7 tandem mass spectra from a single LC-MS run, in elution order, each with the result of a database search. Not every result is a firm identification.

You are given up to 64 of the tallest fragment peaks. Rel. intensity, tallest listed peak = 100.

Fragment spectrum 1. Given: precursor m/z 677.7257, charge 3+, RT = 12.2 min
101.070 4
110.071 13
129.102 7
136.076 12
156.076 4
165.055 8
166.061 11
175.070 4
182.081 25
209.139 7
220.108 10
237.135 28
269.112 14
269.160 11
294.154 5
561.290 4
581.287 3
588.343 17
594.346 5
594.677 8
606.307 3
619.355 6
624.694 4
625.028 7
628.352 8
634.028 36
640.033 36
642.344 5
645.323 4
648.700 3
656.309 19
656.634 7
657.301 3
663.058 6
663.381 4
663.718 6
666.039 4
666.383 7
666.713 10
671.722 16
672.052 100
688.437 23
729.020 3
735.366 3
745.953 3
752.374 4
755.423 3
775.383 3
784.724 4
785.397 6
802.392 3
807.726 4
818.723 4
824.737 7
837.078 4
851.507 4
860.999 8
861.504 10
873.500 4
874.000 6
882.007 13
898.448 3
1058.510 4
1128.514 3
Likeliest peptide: AGNAARDNKKTRIIPRHL - 0.90
Modifications: none; Chemical formula: C86H151N33O24; Precursor error: -2.8 ppm; Precursor neutral mass: 2030.155 Da; Order not fixed by the main ion series: A1-R6, N8-K9, K10-R12, P15-R16, H17-L18
Marked peaks: 269.160 = y2 | 688.437 = y11^2 | 745.953 = y12^2 | 656.309 = b7 | 898.448 = b9 | 642.344 = b12^2 | 755.423 = b14^2 | 882.007 = b16^2 | 873.500 = b16-NH3^2 | 101.070 = a2 | 671.722 = p-H2O^3 | 672.052 = p-NH3^3 | 110.071 = immonium H | 874.000 = b16-NH3^2 13C

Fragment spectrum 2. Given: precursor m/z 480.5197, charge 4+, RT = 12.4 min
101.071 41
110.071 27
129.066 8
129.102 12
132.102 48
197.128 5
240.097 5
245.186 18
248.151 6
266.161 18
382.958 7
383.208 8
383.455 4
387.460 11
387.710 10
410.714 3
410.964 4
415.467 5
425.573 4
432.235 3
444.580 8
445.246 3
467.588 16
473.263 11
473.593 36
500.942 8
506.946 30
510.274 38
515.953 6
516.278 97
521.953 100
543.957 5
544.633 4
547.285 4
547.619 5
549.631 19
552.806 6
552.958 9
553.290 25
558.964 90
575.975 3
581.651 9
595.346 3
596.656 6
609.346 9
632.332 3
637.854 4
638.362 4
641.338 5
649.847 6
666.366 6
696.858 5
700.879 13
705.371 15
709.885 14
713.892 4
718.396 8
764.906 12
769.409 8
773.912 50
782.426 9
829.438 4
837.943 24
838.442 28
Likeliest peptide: HKTTKSQRHLGGSQQLL - 0.98
Modifications: none; Chemical formula: C81H139N29O25; Precursor error: +0.0 ppm; Precursor neutral mass: 1918.050 Da; Order not fixed by the main ion series: H1-K2, T3-H9
Marked peaks: 132.102 = y1 | 245.186 = y2 | 266.161 = b2 | 552.806 = b9^2 | 609.346 = b10^2 | 637.854 = b11^2 | 425.573 = b11^3 | 666.366 = b12^2 | 444.580 = b12^3 | 709.885 = b13^2 | 473.593 = b13^3 | 773.912 = b14^2 | 516.278 = b14^3 | 837.943 = b15^2 | 558.964 = b15^3 | 596.656 = b16^3 | 248.151 = b2-H2O | 700.879 = b13-H2O^2 | 764.906 = b14-H2O^2 | 101.071 = immonium Q | 110.071 = immonium H | 638.362 = b11^2 13C | 838.442 = b15^2 13C

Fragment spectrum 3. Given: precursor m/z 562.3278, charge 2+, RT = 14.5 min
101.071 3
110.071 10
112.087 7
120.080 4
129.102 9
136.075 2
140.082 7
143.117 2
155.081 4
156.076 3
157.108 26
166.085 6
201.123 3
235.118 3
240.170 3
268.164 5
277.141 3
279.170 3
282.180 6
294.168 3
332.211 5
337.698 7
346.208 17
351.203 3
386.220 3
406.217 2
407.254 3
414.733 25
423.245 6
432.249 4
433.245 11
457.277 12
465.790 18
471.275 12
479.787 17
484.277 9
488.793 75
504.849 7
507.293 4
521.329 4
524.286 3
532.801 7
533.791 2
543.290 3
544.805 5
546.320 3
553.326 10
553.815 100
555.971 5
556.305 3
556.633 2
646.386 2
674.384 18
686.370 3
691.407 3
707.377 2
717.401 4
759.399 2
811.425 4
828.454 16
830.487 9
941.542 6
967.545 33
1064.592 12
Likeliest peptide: RHLRQPGIF - 0.98
Modifications: none; Chemical formula: C51H82N18O11; Precursor error: +0.0 ppm; Precursor neutral mass: 1122.641 Da; Order not fixed by the main ion series: P6-G7
Marked peaks: 166.085 = y1 | 279.170 = y2 | 433.245 = y4 | 717.401 = y6 | 830.487 = y7 | 967.545 = y8 | 484.277 = y8^2 | 294.168 = b2 | 407.254 = b3 | 282.180 = b4^2 | 691.407 = b5 | 346.208 = b5^2 | 423.245 = b7^2 | 479.787 = b8^2 | 277.141 = b2-NH3 | 546.320 = b4-NH3 | 674.384 = b5-NH3 | 337.698 = b5-NH3^2 | 386.220 = b6-NH3^2 | 828.454 = b7-NH3 | 414.733 = b7-NH3^2 | 941.542 = b8-NH3 | 471.275 = b8-NH3^2 | 553.326 = p-H2O^2 | 553.815 = p-NH3^2 | 155.081 = internal-PG | 268.164 = internal-PGI | 101.071 = immonium Q | 110.071 = immonium H | 112.087 = immonium R-NH3 | 120.080 = immonium F

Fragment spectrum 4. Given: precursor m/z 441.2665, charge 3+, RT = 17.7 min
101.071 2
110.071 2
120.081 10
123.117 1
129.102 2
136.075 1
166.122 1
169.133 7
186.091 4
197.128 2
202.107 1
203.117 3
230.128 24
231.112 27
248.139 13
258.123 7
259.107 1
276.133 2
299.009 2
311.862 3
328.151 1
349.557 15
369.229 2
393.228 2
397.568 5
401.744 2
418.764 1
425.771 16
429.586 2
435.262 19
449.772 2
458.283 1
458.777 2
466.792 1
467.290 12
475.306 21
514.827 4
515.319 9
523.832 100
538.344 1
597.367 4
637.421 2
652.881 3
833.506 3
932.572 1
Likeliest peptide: QFPVGRVHRLL - 0.99
Modifications: none; Chemical formula: C61H100N20O13; Precursor error: -0.2 ppm; Precursor neutral mass: 1320.778 Da; Order not fixed by the main ion series: G5-V7, H8-L11
Marked peaks: 538.344 = y4 | 425.771 = y7^2 | 475.306 = y8^2 | 523.832 = y9^2 | 349.557 = y9^3 | 597.367 = y10^2 | 276.133 = b2 | 833.506 = y7-NH3 | 932.572 = y8-NH3 | 466.792 = y8-NH3^2 | 515.319 = y9-NH3^2 | 258.123 = b2-H2O | 259.107 = b2-NH3 | 101.071 = a1 | 248.139 = a2 | 435.262 = p-H2O^3 | 169.133 = internal-PV-CO | 197.128 = internal-PV | 110.071 = immonium H | 120.081 = immonium F

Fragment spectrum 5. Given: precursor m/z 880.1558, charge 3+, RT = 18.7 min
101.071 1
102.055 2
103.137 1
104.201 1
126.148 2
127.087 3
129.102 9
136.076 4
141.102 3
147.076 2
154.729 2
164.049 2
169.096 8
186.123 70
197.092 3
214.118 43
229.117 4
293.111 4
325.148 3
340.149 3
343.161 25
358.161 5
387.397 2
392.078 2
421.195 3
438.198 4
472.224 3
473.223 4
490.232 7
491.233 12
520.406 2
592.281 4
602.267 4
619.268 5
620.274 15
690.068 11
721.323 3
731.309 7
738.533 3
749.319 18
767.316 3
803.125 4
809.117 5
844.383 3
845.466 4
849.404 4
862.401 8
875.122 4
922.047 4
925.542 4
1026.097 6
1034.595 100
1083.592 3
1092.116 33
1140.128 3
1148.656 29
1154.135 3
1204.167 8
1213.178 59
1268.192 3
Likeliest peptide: NVEIDPEIQKVKSREREQIKSL - 0.60; other - 0.40
Precursor neutral mass: 2637.446 Da
Marked peaks: 1034.595 = y17^2 | 1092.116 = y18^2 | 1148.656 = y19^2 | 1213.178 = y20^2 | 809.117 = y20^3 | 214.118 = b2 | 343.161 = b3 | 1026.097 = y17-NH3^2 | 1083.592 = y18-NH3^2 | 1140.128 = y19-NH3^2 | 1204.167 = y20-H2O^2 | 197.092 = b2-NH3 | 325.148 = b3-H2O | 186.123 = a2 | 229.117 = internal-VE | 340.149 = internal-EID-H2O | 358.161 = internal-EID | 101.071 = immonium Q | 102.055 = immonium E

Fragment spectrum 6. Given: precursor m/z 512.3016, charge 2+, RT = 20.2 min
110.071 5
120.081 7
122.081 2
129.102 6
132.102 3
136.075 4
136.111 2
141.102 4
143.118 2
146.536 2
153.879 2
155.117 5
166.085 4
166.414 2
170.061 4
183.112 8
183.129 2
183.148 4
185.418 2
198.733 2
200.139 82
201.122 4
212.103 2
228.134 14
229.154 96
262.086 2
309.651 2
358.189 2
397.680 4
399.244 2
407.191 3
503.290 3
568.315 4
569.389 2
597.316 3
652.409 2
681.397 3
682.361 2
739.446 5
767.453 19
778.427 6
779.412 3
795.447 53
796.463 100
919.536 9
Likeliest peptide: NIGSRGPLPL - 0.99
Modifications: none; Chemical formula: C45H78N14O13; Precursor error: +1.3 ppm; Precursor neutral mass: 1022.589 Da; Order not fixed by the main ion series: N1-I2, R5-P7
Marked peaks: 132.102 = y1 | 229.154 = y2 | 652.409 = y6 | 739.446 = y7 | 796.463 = y8 | 228.134 = b2 | 682.361 = b7 | 795.447 = b8 | 778.427 = b8-NH3 | 200.139 = a2 | 767.453 = a8 | 503.290 = p-H2O^2

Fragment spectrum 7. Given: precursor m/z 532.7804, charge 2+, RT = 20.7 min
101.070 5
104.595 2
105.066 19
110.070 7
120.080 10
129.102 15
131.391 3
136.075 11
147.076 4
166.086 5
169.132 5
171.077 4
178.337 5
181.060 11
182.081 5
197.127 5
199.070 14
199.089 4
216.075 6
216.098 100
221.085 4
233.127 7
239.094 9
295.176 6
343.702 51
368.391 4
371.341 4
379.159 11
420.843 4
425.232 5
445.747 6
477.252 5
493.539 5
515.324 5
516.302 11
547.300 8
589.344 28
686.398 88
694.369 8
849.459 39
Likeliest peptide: SQYPPLGRF - 0.98
Modifications: none; Chemical formula: C50H73N13O13; Precursor error: +1.1 ppm; Precursor neutral mass: 1063.546 Da; Order not fixed by the main ion series: S1-Q2, P5-R8
Marked peaks: 166.086 = y1 | 589.344 = y5 | 295.176 = y5^2 | 686.398 = y6 | 343.702 = y6^2 | 849.459 = y7 | 425.232 = y7^2 | 216.098 = b2 | 379.159 = b3 | 199.070 = b2-NH3 | 101.070 = immonium Q | 120.080 = immonium F | 136.075 = immonium Y

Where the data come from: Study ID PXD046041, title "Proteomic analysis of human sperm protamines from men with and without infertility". Organism of origin: Homo sapiens. Recorded for this sample: material: sperm; extract: acid-extracted protamines, gel bands of protamine 1 and 2. Protein cleavage by chymotrypsin. Mass spectrometer used: Orbitrap Fusion Lumos.